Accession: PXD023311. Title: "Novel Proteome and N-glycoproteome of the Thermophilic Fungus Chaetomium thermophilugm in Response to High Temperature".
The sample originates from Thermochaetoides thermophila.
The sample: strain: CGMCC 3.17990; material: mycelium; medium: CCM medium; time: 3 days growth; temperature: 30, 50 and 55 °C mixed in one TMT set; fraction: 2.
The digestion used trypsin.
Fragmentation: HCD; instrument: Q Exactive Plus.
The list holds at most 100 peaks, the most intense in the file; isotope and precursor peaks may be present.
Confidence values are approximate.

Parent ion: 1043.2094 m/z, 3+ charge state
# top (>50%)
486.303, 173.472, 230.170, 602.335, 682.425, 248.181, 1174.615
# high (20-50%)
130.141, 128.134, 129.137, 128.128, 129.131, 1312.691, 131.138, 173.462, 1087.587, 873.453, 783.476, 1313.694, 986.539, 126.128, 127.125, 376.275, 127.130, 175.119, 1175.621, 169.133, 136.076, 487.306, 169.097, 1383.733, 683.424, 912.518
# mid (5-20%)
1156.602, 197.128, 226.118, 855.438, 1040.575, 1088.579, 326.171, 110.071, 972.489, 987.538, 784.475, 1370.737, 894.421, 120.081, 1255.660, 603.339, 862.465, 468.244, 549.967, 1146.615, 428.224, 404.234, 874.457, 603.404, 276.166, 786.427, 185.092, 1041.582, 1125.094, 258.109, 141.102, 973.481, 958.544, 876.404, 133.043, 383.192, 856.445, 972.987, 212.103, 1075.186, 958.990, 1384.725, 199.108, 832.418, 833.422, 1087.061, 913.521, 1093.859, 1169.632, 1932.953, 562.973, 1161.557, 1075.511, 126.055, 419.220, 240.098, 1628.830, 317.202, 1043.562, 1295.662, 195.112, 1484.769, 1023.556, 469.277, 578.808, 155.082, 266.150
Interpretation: (tmt)-SSPTPSSITSPVEGSTAGSQQETPVPLTR
Assignment confidence: 99%
Mods: a TMT 6/10/11-plex tag on the N-terminus
Calculated mass: 3126.5884 Da
Precursor error: +5.8 ppm
Matched intensity: 70%
Species: Chaetomium thermophilum
Neutral mass: 3126.606 Da
Cleavage: one end was not made by the enzyme
Order taken from the database: P3-T4, P5-S6, P11-V12, G14-S15, S19-Q20, P24-V25, P26-L27
Ion assignments:
  126.128 reporter ion
  127.125 reporter ion
  127.130 reporter ion
  128.128 reporter ion
  128.134 reporter ion
  129.131 reporter ion
  129.137 reporter ion
  130.141 reporter ion
  131.138 reporter ion
  169.133 internal-PV-CO
  175.119 y(1)
  185.092 internal-SP
  197.128 internal-PV
  199.108 internal-PT
  230.170 intact tag
  240.098 internal-QE-H2O
  258.109 internal-QE
  276.166 y(2)
  317.202 b(1)
  326.171 internal-PVE
  383.192 internal-SPTP
  404.234 b(2)
  469.277 y(4)-NH3
  486.303 y(4)
  487.306 y(4) isotope
  602.335 b(4)
  603.339 b(4) isotope
  682.425 y(6)
  683.424 y(6) isotope
  783.476 y(7)
  784.475 y(7) isotope
  786.427 b(6)
  855.438 b(7)-H2O
  856.445 b(7)-H2O isotope
  873.453 b(7)
  874.457 b(7) isotope
  912.518 y(8)
  913.521 y(8) isotope
  958.544 a(8)
  986.539 b(8)
  987.538 b(8) isotope
  1023.556 y(9)-NH3
  1040.575 y(9)
  1041.582 y(9) isotope
  1087.587 b(9)
  1146.615 a(10)
  1156.602 b(10)-H2O
  1174.615 b(10)
  1175.621 b(10) isotope
  1255.660 y(11)
  1295.662 y(12)-NH3
  1312.691 y(12)
  1313.694 y(12) isotope
  1370.737 b(12)
  1383.733 y(13)
  1384.725 y(13) isotope
  1484.769 y(14)
  1628.830 y(16)